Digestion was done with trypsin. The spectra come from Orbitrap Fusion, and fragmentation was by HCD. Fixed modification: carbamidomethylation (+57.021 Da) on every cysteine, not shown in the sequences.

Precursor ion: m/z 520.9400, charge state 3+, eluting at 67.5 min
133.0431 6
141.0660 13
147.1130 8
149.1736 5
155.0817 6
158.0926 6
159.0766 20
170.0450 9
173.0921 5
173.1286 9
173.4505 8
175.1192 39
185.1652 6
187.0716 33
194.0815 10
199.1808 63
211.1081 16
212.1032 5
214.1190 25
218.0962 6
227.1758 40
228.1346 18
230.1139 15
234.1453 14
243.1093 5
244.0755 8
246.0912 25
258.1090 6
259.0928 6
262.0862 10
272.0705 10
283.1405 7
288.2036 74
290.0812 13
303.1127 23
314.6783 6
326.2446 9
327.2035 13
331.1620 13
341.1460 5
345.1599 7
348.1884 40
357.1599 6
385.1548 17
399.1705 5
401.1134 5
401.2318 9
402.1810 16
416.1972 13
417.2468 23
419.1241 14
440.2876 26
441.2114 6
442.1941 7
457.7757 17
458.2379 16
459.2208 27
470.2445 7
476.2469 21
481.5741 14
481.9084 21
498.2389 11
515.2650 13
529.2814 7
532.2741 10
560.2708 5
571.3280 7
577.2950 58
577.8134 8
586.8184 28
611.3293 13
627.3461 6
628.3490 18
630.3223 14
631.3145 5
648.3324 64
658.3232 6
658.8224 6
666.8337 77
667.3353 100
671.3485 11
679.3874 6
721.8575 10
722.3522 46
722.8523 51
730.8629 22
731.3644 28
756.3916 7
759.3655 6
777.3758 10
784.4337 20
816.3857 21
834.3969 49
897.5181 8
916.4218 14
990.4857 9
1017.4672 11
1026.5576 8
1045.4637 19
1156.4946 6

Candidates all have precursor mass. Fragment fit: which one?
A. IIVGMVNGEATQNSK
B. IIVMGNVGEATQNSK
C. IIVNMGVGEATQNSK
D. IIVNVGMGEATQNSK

Final answer: C, IIVNMGVGEATQNSK.

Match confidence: very high
Peak annotations:
* 648.3324 = y(6)+
* 199.1808 = a(2)+
* 577.2950 = y(5)+
* 834.3969 = y(8)+
* 227.1758 = b(2)+
* 348.1884 = y(3)+
* 459.2208 = y(4)-NH3+
* 440.2876 = b(4)+
* 214.1190 = int. GVG
* 303.1127 = int. NMG
* 476.2469 = y(4)+
* 816.3857 = y(8)-H2O+
* 784.4337 = b(8)+
* 628.3490 = b(6)+
* 402.1810 = int. VNMG
* 458.2379 = y(4)-H2O+
* 230.1139 = y(4)-NH3++
* 234.1453 = y(2)+
* 630.3223 = y(6)-H2O+
* 331.1620 = y(3)-NH3+
* 327.2035 = int. IVN
* 515.2650 = precursor-NH3+++
* 611.3293 = b(6)-NH3+
* 777.3758 = y(7)+
* 326.2446 = b(3)+
* 990.4857 = y(10)+
* 147.1130 = y(1)+
* 345.1599 = int. VNM
* 571.3280 = b(5)+
* 658.8224 = y(13)-H2O++
* 759.3655 = y(7)-H2O+
* 258.1090 = int. GEA
* 560.2708 = y(5)-NH3+